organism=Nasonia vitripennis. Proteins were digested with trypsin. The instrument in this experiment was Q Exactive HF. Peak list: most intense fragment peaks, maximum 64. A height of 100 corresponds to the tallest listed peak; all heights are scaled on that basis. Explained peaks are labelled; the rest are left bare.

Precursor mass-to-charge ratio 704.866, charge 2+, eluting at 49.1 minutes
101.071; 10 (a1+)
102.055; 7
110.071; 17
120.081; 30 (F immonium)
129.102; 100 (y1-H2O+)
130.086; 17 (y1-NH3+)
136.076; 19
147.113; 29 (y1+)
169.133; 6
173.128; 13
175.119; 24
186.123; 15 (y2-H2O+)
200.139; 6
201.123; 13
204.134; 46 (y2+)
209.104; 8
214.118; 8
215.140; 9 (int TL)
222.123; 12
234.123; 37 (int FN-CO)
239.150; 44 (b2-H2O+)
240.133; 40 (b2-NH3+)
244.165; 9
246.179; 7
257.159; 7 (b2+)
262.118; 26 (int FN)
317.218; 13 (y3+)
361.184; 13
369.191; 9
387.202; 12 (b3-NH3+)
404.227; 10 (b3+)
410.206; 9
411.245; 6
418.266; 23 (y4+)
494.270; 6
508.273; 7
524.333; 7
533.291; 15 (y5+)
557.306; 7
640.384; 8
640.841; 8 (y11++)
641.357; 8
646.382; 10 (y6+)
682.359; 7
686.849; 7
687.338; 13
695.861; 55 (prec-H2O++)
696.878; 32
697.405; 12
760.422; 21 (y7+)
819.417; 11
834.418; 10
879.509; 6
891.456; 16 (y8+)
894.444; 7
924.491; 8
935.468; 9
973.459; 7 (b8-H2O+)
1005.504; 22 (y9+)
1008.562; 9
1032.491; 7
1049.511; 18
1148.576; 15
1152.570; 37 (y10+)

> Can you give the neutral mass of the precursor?
From (m/z − 1.00728) × 2 we get 1407.717 Da.

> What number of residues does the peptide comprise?
The peptide is 12 residues long.

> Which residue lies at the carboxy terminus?
Lysine, i.e. K.

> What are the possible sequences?
- QKFNMNLDTLGK, 0.99

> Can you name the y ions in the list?
y1, y2, y3, y4, y5, y6, y7, y8, y9, y10 and y11.

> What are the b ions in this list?
b2 and b3.

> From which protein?
Putative odorant binding protein 9 (OBP09, G8B1L4), residues 87 to 98.

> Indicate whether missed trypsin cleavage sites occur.
Uncut after K2; total 1.